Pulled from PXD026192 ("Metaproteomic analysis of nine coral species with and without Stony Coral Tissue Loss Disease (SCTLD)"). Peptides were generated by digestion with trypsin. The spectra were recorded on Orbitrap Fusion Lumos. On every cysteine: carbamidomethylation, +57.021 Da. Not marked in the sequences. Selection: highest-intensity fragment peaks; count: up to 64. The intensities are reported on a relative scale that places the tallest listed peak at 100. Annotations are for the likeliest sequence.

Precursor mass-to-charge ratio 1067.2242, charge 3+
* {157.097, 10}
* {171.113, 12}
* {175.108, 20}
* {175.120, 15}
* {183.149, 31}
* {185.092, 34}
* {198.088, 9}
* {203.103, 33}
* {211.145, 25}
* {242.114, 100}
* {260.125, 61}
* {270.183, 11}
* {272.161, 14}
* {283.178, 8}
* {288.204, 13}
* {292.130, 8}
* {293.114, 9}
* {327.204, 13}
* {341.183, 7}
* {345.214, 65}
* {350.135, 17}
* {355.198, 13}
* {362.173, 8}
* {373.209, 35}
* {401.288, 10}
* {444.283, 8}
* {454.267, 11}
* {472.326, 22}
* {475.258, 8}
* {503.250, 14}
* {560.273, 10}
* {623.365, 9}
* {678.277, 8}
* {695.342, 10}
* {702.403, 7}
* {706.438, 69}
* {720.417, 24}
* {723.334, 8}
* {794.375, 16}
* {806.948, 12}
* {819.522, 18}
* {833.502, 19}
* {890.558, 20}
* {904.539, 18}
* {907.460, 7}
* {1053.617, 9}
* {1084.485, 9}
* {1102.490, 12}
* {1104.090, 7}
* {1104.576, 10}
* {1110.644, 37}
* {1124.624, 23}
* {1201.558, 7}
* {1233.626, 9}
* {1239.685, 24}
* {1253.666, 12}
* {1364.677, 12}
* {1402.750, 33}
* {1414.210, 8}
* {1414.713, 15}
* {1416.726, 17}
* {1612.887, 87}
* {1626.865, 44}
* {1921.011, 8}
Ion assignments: no assignments
Best candidate: no peptide assigned
Observed mass: 3198.651 Da